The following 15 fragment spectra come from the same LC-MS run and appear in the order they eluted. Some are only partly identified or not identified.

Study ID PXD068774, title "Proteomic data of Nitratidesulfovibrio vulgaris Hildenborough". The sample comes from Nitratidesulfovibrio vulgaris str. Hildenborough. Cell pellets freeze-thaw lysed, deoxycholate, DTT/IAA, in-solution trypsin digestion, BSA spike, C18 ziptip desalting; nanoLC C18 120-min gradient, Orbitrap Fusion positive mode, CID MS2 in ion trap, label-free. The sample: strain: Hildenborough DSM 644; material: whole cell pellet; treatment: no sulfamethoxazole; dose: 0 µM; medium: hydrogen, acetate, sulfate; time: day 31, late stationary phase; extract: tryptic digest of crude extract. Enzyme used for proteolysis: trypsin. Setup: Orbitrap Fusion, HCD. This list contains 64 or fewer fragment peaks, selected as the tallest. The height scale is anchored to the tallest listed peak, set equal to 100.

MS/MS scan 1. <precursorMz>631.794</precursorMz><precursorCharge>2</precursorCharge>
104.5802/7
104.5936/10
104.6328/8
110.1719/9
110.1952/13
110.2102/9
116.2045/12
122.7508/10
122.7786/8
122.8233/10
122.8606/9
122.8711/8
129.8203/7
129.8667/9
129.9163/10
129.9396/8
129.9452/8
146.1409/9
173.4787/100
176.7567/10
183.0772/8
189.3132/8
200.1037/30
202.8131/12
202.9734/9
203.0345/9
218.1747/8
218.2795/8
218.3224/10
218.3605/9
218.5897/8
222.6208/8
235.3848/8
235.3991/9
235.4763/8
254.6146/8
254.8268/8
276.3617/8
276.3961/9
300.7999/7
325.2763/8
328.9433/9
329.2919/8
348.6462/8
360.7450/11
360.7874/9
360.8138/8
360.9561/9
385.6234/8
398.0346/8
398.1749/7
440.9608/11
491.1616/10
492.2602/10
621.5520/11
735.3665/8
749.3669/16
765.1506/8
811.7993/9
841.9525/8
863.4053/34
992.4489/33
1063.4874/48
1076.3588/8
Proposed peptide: AQAENGAEMVSR
Posterior probability: 90%
Labelled peaks: y4 at 492.2602; y7 at 749.3669; y8 at 863.4053; y9 at 992.4489; y10 at 1063.4874; b2 at 200.1037; b2-17 at 183.0772

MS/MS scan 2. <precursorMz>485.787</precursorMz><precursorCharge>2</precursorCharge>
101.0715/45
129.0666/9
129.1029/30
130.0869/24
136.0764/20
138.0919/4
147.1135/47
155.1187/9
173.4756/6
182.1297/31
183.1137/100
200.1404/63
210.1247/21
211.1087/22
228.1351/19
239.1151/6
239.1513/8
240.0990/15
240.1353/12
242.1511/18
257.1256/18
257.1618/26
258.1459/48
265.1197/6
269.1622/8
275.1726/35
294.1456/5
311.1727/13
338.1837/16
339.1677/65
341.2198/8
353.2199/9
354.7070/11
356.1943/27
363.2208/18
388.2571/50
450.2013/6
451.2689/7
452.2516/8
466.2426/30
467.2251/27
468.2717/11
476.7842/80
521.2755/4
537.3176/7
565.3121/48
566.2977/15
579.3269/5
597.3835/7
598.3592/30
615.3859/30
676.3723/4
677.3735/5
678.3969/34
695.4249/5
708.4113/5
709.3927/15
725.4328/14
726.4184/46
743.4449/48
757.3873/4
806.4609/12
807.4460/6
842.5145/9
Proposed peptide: QVQQVLQK
Posterior probability: 99%
Labelled peaks: y1 at 147.1135; y2 at 275.1726; y3 at 388.2571; y5 at 615.3859; y6 at 743.4449; y7 at 842.5145; b2 at 228.1351; b3 at 356.1943; y1-18 at 129.1029; y1-17 at 130.0869; y2-18 at 257.1618; y2-17 at 258.1459; y5-17 at 598.3592; y6-17 at 726.4184; b2-18 at 210.1247; b2-17 at 211.1087; b3-18 at 338.1837; b3-17 at 339.1677; b4-18 at 466.2426; b4-17 at 467.2251; b5-18 at 565.3121; b5-17 at 566.2977; b6-18 at 678.3969; b7-18 at 806.4609; b7-17 at 807.4460; a1 at 101.0715; a2 at 200.1404; precursor-18^2 at 476.7842; int LQ at 242.1511; int QQ at 257.1256; int QVL at 341.2198

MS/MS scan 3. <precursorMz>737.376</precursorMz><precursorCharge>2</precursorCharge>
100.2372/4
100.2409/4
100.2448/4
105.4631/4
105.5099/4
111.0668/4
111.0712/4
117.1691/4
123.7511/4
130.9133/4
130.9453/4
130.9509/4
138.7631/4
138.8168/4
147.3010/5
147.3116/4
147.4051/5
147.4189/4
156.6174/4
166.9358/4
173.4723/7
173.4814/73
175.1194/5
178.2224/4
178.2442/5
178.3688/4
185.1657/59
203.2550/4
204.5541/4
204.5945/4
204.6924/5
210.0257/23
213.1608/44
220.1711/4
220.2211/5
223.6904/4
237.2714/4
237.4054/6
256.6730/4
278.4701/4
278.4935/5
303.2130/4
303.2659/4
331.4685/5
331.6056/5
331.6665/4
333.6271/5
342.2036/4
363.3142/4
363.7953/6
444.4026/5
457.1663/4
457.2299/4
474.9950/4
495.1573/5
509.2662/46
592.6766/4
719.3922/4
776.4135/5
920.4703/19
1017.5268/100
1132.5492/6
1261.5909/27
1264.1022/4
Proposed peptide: LVEDPGSSTEQIAK
Posterior probability: 90%
Labelled peaks: y7 at 776.4135; y9 at 920.4703; y10 at 1017.5268; y10^2 at 509.2662; y11 at 1132.5492; y12 at 1261.5909; b2 at 213.1608; b3 at 342.2036; b4 at 457.2299; a2 at 185.1657

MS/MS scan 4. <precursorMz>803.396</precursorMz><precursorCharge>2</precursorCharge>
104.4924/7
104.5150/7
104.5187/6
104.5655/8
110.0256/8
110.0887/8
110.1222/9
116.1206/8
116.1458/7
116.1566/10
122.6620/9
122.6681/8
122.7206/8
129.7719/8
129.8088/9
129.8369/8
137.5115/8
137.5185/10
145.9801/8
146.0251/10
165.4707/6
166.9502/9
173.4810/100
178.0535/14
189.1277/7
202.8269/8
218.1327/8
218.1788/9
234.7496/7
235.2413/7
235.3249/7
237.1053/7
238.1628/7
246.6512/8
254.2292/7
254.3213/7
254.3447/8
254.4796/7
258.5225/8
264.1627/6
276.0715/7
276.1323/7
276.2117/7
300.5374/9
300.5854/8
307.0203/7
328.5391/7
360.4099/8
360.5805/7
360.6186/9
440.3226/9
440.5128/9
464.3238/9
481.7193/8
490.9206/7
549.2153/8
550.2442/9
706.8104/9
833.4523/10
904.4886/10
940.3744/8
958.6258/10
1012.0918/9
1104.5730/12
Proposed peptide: GSAQSAAEATNVVSSAR
Posterior probability: 60%
Labelled peaks: y8 at 833.4523; y9 at 904.4886; y11 at 1104.5730

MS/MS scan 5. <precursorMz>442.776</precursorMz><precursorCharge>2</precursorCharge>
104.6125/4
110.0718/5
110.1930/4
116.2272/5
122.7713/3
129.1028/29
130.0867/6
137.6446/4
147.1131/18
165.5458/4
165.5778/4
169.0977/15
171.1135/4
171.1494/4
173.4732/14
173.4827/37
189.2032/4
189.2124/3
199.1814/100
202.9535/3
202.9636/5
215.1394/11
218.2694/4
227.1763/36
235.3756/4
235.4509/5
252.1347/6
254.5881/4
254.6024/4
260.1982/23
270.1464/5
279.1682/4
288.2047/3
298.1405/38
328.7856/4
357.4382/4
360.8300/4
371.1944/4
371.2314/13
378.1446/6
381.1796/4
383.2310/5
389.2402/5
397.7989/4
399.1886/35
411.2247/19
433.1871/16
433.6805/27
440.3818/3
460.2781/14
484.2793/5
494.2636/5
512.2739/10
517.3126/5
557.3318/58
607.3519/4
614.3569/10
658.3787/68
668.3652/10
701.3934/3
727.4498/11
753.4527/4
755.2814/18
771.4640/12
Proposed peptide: LLTPAEIK
Posterior probability: 99%
Labelled peaks: y1 at 147.1131; y2 at 260.1982; y3 at 389.2402; y4 at 460.2781; y5 at 557.3318; y5^2 at 279.1682; y6 at 658.3787; y7 at 771.4640; b2 at 227.1763; y1-18 at 129.1028; y1-17 at 130.0867; y3-18 at 371.2314; y7-18 at 753.4527; b6-18 at 607.3519; a2 at 199.1814; int PA at 169.0977; int LT at 215.1394; int TPA-18 at 252.1347; int TPA at 270.1464; int PAE at 298.1405; int LTPA at 383.2310; int TPAE at 399.1886; int PAEI at 411.2247

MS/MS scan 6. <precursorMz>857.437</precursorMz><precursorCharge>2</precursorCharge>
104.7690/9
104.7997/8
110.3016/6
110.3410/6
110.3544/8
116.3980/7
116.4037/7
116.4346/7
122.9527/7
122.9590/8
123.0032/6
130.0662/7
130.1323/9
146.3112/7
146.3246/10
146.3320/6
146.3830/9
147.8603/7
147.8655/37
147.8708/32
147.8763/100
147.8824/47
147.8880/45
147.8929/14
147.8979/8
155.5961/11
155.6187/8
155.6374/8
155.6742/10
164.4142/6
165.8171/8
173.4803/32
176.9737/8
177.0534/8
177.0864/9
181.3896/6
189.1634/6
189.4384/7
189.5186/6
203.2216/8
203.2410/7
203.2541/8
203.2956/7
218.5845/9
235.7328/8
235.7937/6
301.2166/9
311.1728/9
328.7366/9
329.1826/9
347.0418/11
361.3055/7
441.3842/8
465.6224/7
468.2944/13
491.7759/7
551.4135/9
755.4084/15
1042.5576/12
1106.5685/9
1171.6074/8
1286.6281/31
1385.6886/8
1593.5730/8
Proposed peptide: GVTAVDESTVTGEPVPR
Posterior probability: 90%
Labelled peaks: y4 at 468.2944; y7 at 755.4084; y10 at 1042.5576; y11 at 1171.6074; y12 at 1286.6281; y13 at 1385.6886; b4 at 329.1826; b4-18 at 311.1728

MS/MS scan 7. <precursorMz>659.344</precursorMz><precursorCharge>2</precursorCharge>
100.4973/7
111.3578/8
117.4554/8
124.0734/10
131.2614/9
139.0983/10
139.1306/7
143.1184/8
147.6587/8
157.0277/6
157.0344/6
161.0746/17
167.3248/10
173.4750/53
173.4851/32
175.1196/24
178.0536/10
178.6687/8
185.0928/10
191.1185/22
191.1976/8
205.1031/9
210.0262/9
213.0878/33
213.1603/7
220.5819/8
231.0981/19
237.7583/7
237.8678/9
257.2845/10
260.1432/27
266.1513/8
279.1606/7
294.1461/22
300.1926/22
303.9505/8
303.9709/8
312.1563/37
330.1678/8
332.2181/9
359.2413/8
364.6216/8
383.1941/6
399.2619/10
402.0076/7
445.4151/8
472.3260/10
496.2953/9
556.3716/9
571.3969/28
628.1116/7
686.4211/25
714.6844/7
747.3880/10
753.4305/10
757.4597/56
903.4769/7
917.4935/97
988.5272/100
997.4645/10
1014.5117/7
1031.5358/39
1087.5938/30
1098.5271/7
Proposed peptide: ETVAC(+57.02)ADVLLAR
Posterior probability: 99%
Labelled peaks: y1 at 175.1196; y3 at 359.2413; y4 at 472.3260; y5 at 571.3969; y6 at 686.4211; y7 at 757.4597; y8 at 917.4935; y9 at 988.5272; y10 at 1087.5938; b2 at 231.0981; b3 at 330.1678; b2-18 at 213.0878; b3-18 at 312.1563; b4-18 at 383.1941; int VL at 213.1603

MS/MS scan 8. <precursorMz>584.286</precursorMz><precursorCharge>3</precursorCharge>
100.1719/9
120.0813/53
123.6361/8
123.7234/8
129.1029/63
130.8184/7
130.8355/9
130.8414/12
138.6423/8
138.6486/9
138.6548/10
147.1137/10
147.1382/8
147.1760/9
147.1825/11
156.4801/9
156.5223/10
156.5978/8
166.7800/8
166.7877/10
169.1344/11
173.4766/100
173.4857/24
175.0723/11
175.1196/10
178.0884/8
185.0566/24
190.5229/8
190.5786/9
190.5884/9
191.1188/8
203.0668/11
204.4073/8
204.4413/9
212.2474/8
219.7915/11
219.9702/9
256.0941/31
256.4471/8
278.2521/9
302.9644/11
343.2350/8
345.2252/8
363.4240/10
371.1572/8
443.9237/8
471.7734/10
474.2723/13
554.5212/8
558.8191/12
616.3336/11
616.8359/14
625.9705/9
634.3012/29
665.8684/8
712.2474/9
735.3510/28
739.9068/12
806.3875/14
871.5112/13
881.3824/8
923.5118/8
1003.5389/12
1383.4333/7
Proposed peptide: LKPTGDGFEATC(+57.02)EIGR
Posterior probability: 90%
Labelled peaks: y1 at 175.1196; y3 at 345.2252; y4 at 474.2723; y5 at 634.3012; y6 at 735.3510; y7 at 806.3875; imm(F) at 120.0813

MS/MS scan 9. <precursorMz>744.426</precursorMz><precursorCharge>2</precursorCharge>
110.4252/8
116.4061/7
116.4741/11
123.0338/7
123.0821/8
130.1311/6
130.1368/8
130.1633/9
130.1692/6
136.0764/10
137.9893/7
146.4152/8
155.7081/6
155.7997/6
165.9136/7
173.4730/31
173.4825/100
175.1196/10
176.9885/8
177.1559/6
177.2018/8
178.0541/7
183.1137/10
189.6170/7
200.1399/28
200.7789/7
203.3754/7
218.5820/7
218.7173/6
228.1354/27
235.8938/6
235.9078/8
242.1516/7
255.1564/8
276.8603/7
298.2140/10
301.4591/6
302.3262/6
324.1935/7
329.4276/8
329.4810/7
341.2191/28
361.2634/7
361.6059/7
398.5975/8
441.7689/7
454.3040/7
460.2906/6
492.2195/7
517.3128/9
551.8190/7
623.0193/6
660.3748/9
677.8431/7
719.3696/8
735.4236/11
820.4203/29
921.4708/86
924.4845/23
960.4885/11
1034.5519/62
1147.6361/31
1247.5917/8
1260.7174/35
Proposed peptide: QVLLLTTSDITQR
Posterior probability: 99%
Labelled peaks: y1 at 175.1196; y4 at 517.3128; y6 at 719.3696; y7 at 820.4203; y8 at 921.4708; y9 at 1034.5519; y10 at 1147.6361; y11 at 1260.7174; b2 at 228.1354; b3 at 341.2191; b4 at 454.3040; b3-17 at 324.1935; a2 at 200.1399; precursor-18^2 at 735.4236
Likely also present: ALIVYGSTTGNTEYTAETIAR, charge 3, m/z 744.38; its peaks: b3 at 298.2140; y4 at 460.2906; y6 at 660.3748; y8 at 924.4845

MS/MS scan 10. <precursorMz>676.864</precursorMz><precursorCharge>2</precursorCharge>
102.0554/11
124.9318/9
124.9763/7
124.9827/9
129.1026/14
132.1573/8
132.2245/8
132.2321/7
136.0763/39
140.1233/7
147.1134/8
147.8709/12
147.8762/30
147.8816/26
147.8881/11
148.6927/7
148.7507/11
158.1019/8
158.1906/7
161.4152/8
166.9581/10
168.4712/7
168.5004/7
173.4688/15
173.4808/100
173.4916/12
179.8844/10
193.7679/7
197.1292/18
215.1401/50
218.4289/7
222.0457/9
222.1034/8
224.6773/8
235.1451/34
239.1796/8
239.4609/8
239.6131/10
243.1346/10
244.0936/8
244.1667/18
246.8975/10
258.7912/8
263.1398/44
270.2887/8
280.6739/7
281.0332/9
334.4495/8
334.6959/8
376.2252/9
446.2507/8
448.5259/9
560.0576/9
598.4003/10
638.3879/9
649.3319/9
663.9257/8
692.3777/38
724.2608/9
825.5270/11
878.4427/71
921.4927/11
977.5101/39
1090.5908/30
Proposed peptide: VYLVGEPSVSFR
Posterior probability: 90%
Labelled peaks: y6 at 692.3777; y8 at 878.4427; y9 at 977.5101; y10 at 1090.5908; b2 at 263.1398; b3 at 376.2252; a2 at 235.1451; imm(E) at 102.0554; imm(Y) at 136.0763

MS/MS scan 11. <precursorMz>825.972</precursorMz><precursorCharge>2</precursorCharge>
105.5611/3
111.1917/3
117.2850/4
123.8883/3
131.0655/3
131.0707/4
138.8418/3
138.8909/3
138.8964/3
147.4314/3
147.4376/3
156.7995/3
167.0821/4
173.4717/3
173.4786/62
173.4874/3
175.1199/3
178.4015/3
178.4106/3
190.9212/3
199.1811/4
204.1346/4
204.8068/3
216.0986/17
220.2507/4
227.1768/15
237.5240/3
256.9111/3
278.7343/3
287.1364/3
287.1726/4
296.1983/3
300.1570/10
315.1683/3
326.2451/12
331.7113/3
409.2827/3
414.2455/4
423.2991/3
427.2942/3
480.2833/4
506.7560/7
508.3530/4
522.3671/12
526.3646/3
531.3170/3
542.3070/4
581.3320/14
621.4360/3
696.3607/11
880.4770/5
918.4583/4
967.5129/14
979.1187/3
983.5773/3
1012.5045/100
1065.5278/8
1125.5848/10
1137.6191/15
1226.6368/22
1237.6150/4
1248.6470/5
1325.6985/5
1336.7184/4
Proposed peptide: LLVVTLPC(+57.02)NVGAPAAR
Posterior probability: 99%
Labelled peaks: y1 at 175.1199; y4 at 414.2455; y6 at 542.3070; y10 at 1012.5045; y10^2 at 506.7560; y11 at 1125.5848; y12 at 1226.6368; y13 at 1325.6985; b2 at 227.1768; b3 at 326.2451; b5 at 526.3646; b5-18 at 508.3530; b6-18 at 621.4360; a2 at 199.1811

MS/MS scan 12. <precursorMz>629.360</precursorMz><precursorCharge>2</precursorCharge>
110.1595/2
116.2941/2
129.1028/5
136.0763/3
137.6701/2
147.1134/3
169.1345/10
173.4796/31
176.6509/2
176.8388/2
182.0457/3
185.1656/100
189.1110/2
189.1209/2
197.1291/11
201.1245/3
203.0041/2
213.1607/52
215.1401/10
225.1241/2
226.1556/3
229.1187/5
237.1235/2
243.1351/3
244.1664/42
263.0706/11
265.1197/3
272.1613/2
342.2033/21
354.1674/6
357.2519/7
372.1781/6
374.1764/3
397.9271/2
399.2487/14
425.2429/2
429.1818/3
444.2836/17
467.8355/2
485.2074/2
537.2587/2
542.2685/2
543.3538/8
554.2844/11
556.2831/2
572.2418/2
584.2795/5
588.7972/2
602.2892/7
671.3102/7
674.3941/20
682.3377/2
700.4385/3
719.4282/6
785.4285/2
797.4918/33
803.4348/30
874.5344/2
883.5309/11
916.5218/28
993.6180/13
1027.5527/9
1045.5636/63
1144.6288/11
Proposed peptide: LVELEMVSLPK
Posterior probability: 99%
Labelled peaks: y1 at 147.1134; y2 at 244.1664; y3 at 357.2519; y4 at 444.2836; y5 at 543.3538; y6 at 674.3941; y7 at 803.4348; y8 at 916.5218; y9 at 1045.5636; y10 at 1144.6288; b2 at 213.1607; b3 at 342.2033; y1-18 at 129.1028; y2-18 at 226.1556; y7-18 at 785.4285; y9-18 at 1027.5527; a2 at 185.1656; int SL at 201.1245; int EL-28 at 215.1401; int EL-18 at 225.1241; int VE at 229.1187; int EL at 243.1351; int ELE-18 at 354.1674; int ELE at 372.1781; int LEM at 374.1764

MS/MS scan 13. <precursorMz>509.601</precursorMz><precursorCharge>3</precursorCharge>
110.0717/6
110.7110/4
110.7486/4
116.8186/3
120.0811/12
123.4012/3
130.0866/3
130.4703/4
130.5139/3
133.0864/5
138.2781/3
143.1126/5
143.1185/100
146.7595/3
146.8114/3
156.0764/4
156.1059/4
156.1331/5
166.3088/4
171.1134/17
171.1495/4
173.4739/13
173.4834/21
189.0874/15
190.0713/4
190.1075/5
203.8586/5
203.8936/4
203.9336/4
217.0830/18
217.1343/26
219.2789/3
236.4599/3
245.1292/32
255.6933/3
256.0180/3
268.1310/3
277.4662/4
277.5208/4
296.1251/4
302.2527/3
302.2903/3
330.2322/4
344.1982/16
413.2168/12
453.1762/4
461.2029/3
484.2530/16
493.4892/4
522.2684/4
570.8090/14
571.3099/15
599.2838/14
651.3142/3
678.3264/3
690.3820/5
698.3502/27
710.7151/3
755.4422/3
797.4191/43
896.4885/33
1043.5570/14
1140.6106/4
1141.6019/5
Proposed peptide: GIDTPFVVVDAHEK
Posterior probability: 99%
Labelled peaks: y3 at 413.2168; y4 at 484.2530; y5 at 599.2838; y6 at 698.3502; y7 at 797.4191; y8 at 896.4885; y10 at 1140.6106; y10^2 at 570.8090; b2 at 171.1134; y1-17 at 130.0866; b3-18 at 268.1310; a2 at 143.1185; int DT-28 at 189.0874; int DT at 217.0830; int PF-28 at 217.1343; int PF at 245.1292; int PFV at 344.1982; int DAHE at 453.1762; int DTPF at 461.2029; imm(H) at 110.0717; imm(F) at 120.0811; y10^2 isotope at 571.3099

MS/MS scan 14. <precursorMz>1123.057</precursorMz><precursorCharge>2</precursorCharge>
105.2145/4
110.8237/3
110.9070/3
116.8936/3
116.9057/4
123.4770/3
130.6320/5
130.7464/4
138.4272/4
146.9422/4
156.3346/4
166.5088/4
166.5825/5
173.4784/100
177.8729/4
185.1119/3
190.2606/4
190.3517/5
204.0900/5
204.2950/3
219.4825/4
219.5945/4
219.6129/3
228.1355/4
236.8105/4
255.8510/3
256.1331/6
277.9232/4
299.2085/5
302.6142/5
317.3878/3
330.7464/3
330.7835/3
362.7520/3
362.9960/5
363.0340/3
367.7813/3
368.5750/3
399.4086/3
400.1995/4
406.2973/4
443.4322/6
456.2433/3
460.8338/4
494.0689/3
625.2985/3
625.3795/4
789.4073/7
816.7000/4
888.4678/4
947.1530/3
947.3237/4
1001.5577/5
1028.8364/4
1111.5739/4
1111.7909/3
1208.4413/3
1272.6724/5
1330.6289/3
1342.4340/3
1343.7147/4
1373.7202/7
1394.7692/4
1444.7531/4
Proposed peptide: VAGVEEDTATGDVIVEVEDAVK
Posterior probability: 90%
Labelled peaks: y7 at 789.4073; y8 at 888.4678; y9 at 1001.5577; y12 at 1272.6724; y13 at 1373.7202; y14 at 1444.7531; b3 at 228.1355; b5 at 456.2433; y3-18 at 299.2085

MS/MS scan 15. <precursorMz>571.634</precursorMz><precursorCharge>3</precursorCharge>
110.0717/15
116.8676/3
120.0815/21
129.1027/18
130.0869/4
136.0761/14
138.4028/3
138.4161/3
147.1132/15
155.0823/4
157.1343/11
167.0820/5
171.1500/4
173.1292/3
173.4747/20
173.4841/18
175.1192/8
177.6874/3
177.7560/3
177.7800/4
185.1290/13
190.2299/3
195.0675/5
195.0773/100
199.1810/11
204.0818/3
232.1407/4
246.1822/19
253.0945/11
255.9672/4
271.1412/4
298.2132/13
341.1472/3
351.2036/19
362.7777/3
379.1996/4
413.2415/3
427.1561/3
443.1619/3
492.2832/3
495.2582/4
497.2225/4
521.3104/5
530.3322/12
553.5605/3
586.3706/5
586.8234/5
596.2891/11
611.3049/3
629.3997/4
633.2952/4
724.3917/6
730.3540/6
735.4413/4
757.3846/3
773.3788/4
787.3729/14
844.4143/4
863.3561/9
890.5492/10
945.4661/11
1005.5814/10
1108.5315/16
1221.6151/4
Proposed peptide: MDIHVPNEFVGNVLK isolated at M+1
Posterior probability: 85%
Labelled peaks: y1 at 147.1132; y5 at 530.3322; y6 at 629.3997; b4 at 497.2225; b5 at 596.2891; y1-18 at 129.1027; y1-17 at 130.0869; imm(H) at 110.0717; imm(F) at 120.0815